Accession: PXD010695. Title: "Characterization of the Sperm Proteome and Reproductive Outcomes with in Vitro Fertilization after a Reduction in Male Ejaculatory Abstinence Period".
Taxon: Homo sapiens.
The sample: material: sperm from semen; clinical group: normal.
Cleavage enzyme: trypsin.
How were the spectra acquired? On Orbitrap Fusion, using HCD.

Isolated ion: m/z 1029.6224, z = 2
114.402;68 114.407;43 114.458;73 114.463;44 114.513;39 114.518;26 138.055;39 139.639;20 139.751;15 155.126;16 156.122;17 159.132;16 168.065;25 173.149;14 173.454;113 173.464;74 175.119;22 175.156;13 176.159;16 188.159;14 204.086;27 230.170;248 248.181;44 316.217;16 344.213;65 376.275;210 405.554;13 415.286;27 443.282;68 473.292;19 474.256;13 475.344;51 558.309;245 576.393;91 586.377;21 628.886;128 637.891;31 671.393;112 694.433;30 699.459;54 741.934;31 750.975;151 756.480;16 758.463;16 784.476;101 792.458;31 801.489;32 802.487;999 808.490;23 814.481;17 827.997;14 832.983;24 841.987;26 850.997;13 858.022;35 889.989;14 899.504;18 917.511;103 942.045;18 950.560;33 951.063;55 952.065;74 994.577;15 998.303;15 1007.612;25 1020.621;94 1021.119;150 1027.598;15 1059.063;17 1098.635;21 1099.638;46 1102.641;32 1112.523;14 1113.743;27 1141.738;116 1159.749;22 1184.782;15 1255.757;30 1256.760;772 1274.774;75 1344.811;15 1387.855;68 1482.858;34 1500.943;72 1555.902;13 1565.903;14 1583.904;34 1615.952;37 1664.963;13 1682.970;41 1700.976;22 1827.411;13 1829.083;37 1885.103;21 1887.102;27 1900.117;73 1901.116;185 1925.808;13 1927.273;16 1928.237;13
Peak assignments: 376.275 [y1 +K(tmt)]; 475.344 [y2 +V]; 576.393 [y3 +T]; 802.487 [y5 +PE]; 917.511 [y6 +D]; 1274.774 [y7 +K(tmt)]; 637.891 [y7^2]; 1387.855 [y8 +L]; 694.433 [y8^2]; 1500.943 [y9 +I]; 750.975 [y9^2]; 808.490 [y10^2 +D]; 858.022 [y11^2 +V]; 344.213 [b1 +(tmt)-N]; 443.282 [b2 +V]; 558.309 [b3 +D]; 671.393 [b4 +I]; 784.476 [b5 +L]; 1141.738 [b6 +K(tmt)]; 1256.760 [b7 +D]; 628.886 [b7^2]; 1482.858 [b9 +PE]; 741.934 [b9^2]; 1583.904 [b10 +T]; 792.458 [b10^2]; 1682.970 [b11 +V]; 841.987 [b11^2]; 899.504 [y6-H2O]; 1565.903 [b10-H2O]; 1664.963 [b11-H2O]; 832.983 [b11-H2O^2]; 316.217 [a1]; 415.286 [a2]; 756.480 [a5]; 1113.743 [a6]; 1555.902 [a10]; 1020.621 [precursor-H2O^2]; 1021.119 [precursor-NH3^2]; 473.292 [internal K(tmt)D]; 586.377 [internal LK(tmt)D]; 699.459 [internal DILK(tmt)]; 230.170 [tag ion]
Peptide matches:
1. (tmt)-NVDILK(tmt)DPETVK(tmt) | 0.99
Theoretical neutral mass: 2057.2341 Da | Precursor mass error: -1.9 ppm | Matched intensity: 71% | Backbone bonds with an ion: 10 of 11 | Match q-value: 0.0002 | Species: Homo sapiens